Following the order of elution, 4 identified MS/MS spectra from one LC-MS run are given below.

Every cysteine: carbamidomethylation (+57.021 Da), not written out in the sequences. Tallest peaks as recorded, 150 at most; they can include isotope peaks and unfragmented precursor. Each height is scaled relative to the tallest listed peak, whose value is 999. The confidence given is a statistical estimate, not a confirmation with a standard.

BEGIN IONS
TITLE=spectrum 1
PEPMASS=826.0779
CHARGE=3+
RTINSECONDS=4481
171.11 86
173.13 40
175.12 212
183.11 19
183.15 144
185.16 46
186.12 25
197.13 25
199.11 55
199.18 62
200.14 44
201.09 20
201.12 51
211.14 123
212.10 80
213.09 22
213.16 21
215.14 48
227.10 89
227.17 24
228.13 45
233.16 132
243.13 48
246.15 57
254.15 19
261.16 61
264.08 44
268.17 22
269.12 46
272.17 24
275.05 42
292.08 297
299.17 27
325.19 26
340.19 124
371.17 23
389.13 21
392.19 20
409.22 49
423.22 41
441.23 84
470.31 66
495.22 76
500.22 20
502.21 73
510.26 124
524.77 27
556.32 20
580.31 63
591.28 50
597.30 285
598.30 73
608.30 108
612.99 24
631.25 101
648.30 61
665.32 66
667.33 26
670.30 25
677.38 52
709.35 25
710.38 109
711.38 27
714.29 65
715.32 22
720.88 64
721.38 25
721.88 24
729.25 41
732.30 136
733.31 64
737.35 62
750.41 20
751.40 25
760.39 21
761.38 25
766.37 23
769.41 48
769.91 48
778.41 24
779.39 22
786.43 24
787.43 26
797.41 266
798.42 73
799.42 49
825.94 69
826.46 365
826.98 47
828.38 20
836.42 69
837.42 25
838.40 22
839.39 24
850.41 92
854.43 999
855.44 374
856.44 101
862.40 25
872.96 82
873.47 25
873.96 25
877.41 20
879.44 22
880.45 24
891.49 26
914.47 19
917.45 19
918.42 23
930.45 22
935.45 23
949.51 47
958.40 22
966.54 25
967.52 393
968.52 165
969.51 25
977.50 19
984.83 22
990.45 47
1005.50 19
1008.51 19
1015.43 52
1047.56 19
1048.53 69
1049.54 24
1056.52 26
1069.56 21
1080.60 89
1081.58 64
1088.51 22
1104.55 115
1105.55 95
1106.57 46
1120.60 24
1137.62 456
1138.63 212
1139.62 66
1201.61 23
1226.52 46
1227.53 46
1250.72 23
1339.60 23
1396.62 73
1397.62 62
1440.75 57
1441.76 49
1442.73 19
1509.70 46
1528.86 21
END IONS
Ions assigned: 171.11 = internal IG, 173.13 = internal SL-CO, 175.12 = y_1, 183.11 = internal SL-H2O, 183.15 = internal PI-CO, 199.11 = internal TP, 199.18 = internal LI-CO, 200.14 = internal NI-CO, 201.12 = internal SL, 211.14 = internal PI, 212.10 = internal PN, 215.14 = internal IE-CO, 227.10 = internal PE, 227.17 = internal LI, 228.13 = internal NI, 243.13 = internal IE, 246.15 = y_2, 264.08 = a_2, 269.12 = internal GPN, 292.08 = b_2, 325.19 = internal PNI, 340.19 = internal PIE, 371.17 = internal CPI, 389.13 = b_3, 392.19 = y_3-NH3, 409.22 = y_3, 441.23 = internal PIET, 495.22 = internal PEGPN, 500.22 = internal CPIE, 502.21 = b_4, 510.26 = y_4, 597.30 = y_5, 598.30 = y_5 isotope, 608.30 = internal PEGPNI, 631.25 = b_5, 667.33 = internal PIETPE, 710.38 = y_6, 711.38 = y_6 isotope, 714.29 = b_6-H2O, 732.30 = b_6, 751.40 = y_15-NH3 2+, 797.41 = y_7, 798.42 = y_7 isotope, 799.42 = y_7 2nd isotope, 836.42 = y_8-H2O, 837.42 = y_8-H2O isotope, 854.43 = y_8, 855.44 = y_8 isotope, 856.44 = y_8 2nd isotope, 872.96 = y_17 2+, 873.47 = y_17 2+ isotope, 949.51 = y_9-H2O, 958.40 = b_8, 967.52 = y_9, 968.52 = y_9 isotope, 1080.60 = y_10, 1120.60 = y_11-NH3, 1137.62 = y_11, 1138.63 = y_11 isotope, 1226.52 = b_11, 1227.53 = b_11 isotope, 1339.60 = b_12, 1396.62 = b_13, 1397.62 = b_13 isotope, 1509.70 = b_14
Best match: MCPIETPEGPNIGLIGSLSTYAR - confident
Elemental formula: C107H174N28O35S2
Theoretical neutral mass: 2475.2138 Da
Explained intensity: 67%

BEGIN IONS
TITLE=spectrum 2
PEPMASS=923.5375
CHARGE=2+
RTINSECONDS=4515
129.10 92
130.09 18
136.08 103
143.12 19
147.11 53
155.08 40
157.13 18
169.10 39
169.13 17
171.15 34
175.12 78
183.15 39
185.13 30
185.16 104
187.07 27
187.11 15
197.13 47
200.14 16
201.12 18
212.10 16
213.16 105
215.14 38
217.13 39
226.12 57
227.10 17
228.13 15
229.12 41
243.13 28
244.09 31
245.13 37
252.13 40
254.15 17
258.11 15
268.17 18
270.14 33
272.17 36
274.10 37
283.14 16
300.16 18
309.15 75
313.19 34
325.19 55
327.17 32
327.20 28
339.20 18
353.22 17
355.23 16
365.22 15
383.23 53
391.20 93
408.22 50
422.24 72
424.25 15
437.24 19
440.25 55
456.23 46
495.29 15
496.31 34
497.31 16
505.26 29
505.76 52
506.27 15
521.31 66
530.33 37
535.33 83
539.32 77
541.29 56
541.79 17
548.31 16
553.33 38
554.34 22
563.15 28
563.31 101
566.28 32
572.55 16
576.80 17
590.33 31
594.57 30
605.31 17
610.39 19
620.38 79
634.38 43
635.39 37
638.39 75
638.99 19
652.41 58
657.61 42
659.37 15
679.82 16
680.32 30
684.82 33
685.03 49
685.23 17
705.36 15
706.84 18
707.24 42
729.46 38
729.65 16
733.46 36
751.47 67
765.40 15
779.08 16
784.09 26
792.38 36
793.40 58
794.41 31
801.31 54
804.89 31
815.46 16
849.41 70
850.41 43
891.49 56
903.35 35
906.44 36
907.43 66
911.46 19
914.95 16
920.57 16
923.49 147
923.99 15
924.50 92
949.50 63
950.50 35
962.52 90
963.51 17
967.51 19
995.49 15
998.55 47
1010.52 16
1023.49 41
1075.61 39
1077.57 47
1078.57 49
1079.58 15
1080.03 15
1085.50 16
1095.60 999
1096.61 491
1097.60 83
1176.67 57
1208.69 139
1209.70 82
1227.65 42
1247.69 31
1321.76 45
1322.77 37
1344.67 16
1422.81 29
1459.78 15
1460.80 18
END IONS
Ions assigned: 129.10 = y_1-H2O, 130.09 = y_1-NH3, 147.11 = y_1, 171.15 = a_2, 226.12 = internal GPA, 252.13 = internal PAT-H2O, 254.15 = internal VGP, 270.14 = internal PAT, 325.19 = internal VGPA, 327.17 = internal GPAT, 353.22 = b_4, 383.23 = internal PATL, 424.25 = b_5, 437.24 = internal IPPE, 496.31 = internal PATLI, 497.31 = internal PATLI isotope, 530.33 = y_5, 548.31 = y_10 2+, 566.28 = internal PPEIE, 610.39 = a_7, 620.38 = b_7-H2O, 638.39 = b_7, 659.37 = y_6, 680.32 = internal PPEIEN, 733.46 = b_8-H2O, 751.47 = b_8, 815.46 = y_16-H2O 2+, 998.55 = y_9, 1078.57 = y_10-NH3, 1079.58 = y_10-NH3 isotope, 1095.60 = y_10, 1096.61 = y_10 isotope, 1097.60 = y_10 2nd isotope, 1208.69 = y_11, 1321.76 = y_12, 1322.77 = y_12 isotope, 1422.81 = y_13
Best match: VVGPATLIPPEIENLGVK - fairly confident
Elemental formula: C85H144N20O25
Theoretical neutral mass: 1845.0612 Da
Explained intensity: 40%
Apparently also in the isolation window: TGDVDLATLAGSLAPYGVK/2 at m/z 924.49, with 274.10 = b_3, 563.31 = y_5, 891.49 = y_9, 962.52 = y_10, 1075.61 = y_11, 1247.69 = y_13

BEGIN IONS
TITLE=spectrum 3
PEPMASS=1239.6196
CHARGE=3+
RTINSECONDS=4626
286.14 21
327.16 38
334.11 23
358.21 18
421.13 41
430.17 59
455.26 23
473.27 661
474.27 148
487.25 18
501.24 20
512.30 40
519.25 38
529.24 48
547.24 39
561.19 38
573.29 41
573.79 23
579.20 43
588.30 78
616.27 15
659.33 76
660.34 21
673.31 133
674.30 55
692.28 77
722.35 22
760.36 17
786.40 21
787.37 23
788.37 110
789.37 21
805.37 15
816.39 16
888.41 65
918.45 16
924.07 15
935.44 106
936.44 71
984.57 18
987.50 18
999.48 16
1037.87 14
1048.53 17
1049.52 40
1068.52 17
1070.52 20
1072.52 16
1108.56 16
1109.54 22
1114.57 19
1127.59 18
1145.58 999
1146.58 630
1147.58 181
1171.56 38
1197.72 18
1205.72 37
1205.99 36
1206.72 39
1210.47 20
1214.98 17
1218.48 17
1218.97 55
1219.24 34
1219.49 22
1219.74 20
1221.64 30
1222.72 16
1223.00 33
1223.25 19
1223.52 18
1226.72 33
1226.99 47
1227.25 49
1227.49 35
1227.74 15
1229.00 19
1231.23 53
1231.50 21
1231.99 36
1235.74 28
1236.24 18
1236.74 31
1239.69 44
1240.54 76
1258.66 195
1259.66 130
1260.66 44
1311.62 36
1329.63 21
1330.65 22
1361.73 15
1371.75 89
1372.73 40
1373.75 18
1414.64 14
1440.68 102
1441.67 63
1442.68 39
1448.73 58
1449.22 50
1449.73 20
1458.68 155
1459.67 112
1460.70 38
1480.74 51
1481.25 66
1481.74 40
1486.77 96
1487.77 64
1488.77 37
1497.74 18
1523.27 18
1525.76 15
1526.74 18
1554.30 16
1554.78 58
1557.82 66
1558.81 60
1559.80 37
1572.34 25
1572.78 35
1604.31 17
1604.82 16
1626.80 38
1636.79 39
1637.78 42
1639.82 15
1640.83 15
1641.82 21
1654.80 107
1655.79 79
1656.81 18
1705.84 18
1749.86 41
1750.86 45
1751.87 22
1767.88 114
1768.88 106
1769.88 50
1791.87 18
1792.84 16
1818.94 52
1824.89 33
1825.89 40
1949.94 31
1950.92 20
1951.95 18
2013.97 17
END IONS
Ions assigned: 286.14 = y_5-NH3 2+, 327.16 = internal PQT, 334.11 = internal M[Oxidation]AD, 358.21 = y_3-H2O, 421.13 = internal SM[Oxidation]AD, 430.17 = b_5-H2O, 455.26 = y_4-H2O, 473.27 = y_4, 474.27 = y_4 isotope, 487.25 = internal PLFE, 519.25 = a_6, 529.24 = b_6-H2O, 547.24 = b_6, 573.29 = y_10 2+, 573.79 = y_10 2+ isotope, 588.30 = y_5, 616.27 = b_7-H2O, 659.33 = y_6, 660.34 = y_6 isotope, 673.31 = internal PLFEAD, 788.37 = y_7, 789.37 = y_7 isotope, 816.39 = b_9-H2O, 935.44 = y_8, 936.44 = y_8 isotope, 1048.53 = y_9, 1070.52 = b_11, 1145.58 = y_10, 1146.58 = y_10 isotope, 1147.58 = y_10 2nd isotope, 1171.56 = b_12, 1258.66 = y_11, 1259.66 = y_11 isotope, 1260.66 = y_11 2nd isotope, 1311.62 = b_14-H2O, 1329.63 = b_14, 1371.75 = y_12, 1440.68 = b_15-H2O, 1458.68 = b_15, 1459.67 = b_15 isotope, 1486.77 = y_13, 1487.77 = y_13 isotope, 1488.77 = y_13 2nd isotope, 1557.82 = y_14, 1558.81 = y_14 isotope, 1559.80 = y_14 2nd isotope, 1626.80 = y_31-NH3 2+, 1636.79 = b_17-H2O, 1637.78 = b_17-H2O isotope, 1654.80 = b_17, 1749.86 = b_18-H2O, 1750.86 = b_18-H2O isotope, 1751.87 = b_18-H2O 2nd isotope, 1767.88 = b_18, 1768.88 = b_18 isotope, 1769.88 = b_18 2nd isotope, 1791.87 = y_16, 1824.89 = b_19, 1825.89 = b_19 isotope, 1949.94 = y_18
Best match: EGGFGVSTVVHTGTEPVLGTSM[Oxidation]ADLLPLFEADPQTK - confident
Elemental formula: C164H258N40O56S
Theoretical neutral mass: 3715.8291 Da
Explained intensity: 68%

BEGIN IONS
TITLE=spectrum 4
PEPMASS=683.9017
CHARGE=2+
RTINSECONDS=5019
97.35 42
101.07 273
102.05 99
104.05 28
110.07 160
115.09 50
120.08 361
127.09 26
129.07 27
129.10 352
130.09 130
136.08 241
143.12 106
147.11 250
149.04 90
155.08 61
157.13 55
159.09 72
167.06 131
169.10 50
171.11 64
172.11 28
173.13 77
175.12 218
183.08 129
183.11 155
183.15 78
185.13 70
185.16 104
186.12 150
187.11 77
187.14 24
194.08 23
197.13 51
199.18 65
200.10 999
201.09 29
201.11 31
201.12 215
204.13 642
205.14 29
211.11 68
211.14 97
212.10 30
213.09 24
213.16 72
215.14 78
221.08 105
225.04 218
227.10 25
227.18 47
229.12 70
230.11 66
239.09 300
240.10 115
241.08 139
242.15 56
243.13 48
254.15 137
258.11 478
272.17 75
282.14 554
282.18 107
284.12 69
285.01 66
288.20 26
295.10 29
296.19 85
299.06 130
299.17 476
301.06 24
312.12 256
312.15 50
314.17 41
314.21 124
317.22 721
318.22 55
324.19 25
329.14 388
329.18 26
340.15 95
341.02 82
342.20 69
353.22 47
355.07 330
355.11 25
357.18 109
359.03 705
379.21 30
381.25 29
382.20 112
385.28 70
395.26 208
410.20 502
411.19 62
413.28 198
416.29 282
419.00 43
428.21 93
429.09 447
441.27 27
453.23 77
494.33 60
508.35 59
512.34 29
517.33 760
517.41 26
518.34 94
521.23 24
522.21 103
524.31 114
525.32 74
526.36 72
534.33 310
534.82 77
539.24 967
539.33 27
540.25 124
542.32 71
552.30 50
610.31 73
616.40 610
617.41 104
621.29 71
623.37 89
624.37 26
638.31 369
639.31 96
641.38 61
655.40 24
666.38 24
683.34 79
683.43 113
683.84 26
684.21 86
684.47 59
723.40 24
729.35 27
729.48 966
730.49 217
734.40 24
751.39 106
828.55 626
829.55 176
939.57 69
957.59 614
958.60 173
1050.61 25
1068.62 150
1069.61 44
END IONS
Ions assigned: 101.07 = immonium Q, 102.05 = immonium E, 129.10 = y_1-H2O, 130.09 = y_1-NH3, 143.12 = internal VA-CO, 147.11 = y_1, 171.11 = internal VA, 172.11 = internal AQ-CO, 173.13 = internal VT-CO, 183.11 = a_2, 185.16 = internal VL-CO, 186.12 = y_2-H2O, 187.11 = y_2-NH3, 194.08 = b_2-NH3, 200.10 = internal AQ, 201.11 = internal AQ isotope, 201.12 = internal VT, 204.13 = y_2, 205.14 = y_2 isotope, 211.11 = b_2, 213.16 = internal VL, 229.12 = internal EV, 230.11 = internal QE-CO, 240.10 = internal QE-H2O, 254.15 = a_3, 258.11 = internal QE, 282.14 = b_3, 296.19 = internal LVT-H2O, 299.17 = internal VAQ, 314.21 = internal LVT, 317.22 = y_3, 318.22 = y_3 isotope, 324.19 = internal EVL-H2O, 329.14 = internal AQE, 342.20 = internal EVL, 357.18 = internal QEV, 382.20 = a_4, 410.20 = b_4, 413.28 = internal VLVT, 416.29 = y_4, 428.21 = internal VAQE, 441.27 = internal EVLV, 517.33 = y_5, 518.34 = y_5 isotope, 521.23 = b_5-H2O, 534.33 = y_10-H2O 2+, 534.82 = y_10-H2O 2+ isotope, 539.24 = b_5, 540.25 = b_5 isotope, 610.31 = a_6, 616.40 = y_6, 617.41 = y_6 isotope, 621.29 = b_6-NH3, 638.31 = b_6, 639.31 = b_6 isotope, 723.40 = a_7, 729.48 = y_7, 730.49 = y_7 isotope, 751.39 = b_7, 828.55 = y_8, 829.55 = y_8 isotope, 939.57 = y_9-H2O, 957.59 = y_9, 958.60 = y_9 isotope, 1068.62 = y_10-NH3
Best match: [Gln->pyro-Glu]-QVAQEVLVTVLGK - confident
Elemental formula: C62H107N15O19
Theoretical neutral mass: 1365.7868 Da
Explained intensity: 67%

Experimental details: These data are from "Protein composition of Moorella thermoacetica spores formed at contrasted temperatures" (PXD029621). The sample derives from Moorella thermoacetica ATCC 39073. Conditions of this sample: strain: ATCC 39073; material: spores; treatment: sporulation at 55 °C; medium: meat liver agar; extract: total spore protein extract. Digest: trypsin. MS/MS on Exactive Plus, fragmentation by HCD.